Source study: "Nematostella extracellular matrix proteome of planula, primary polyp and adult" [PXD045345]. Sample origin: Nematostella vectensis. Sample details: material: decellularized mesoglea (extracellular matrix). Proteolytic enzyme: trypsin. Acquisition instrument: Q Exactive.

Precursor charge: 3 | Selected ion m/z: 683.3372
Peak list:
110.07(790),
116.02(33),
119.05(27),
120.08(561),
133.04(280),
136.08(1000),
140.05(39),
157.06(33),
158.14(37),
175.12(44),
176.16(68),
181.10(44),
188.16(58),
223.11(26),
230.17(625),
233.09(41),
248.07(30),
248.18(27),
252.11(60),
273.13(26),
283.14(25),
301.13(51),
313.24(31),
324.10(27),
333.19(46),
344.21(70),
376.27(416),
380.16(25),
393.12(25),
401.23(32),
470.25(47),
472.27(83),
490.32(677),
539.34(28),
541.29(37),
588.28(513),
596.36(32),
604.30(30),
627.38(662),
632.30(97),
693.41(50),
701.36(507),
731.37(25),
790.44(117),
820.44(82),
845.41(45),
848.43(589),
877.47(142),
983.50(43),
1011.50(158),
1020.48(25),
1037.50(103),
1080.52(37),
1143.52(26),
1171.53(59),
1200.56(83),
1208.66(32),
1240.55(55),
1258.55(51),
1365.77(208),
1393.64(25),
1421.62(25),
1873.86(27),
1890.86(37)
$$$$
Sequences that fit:
  (+229.16)-NEDLFYC(+57.02)SYHNK(+229.16)	confident
PTMs: a TMT 6/10/11-plex tag on the N-terminus, carbamidomethylation on C7 and a TMT 6/10/11-plex tag on K12
Precursor error: +1.1 ppm
Intensity explained: 84%
Cleavages seen: 10 of 11
Protein's organism: Nematostella vectensis
Order not fixed by the main ion series: E2-D3
Identified fragments: {"y1": 376.27, "y2": 490.32, "y3": 627.38, "y4": 790.44, "y5": 877.47, "y6": 1037.50, "y7": 1200.56, "b1": 344.21, "b3": 588.28, "b4": 701.36, "b5": 848.43, "b6": 1011.50, "b7": 1171.53, "b8": 1258.55, "b9": 1421.62, "y6-NH3": 1020.48, "b8-H2O": 1240.55, "a5": 820.44, "a6": 983.50, "a7": 1143.52, "C(+57.02)S internal": 248.07, "HN internal": 252.11, "YH-CO internal": 273.13, "YH internal": 301.13, "YC(+57.02) internal": 324.10, "H immonium": 110.07, "F immonium": 120.08, "C(cam) immonium": 133.04, "Y immonium": 136.08, "tag ion": 230.17}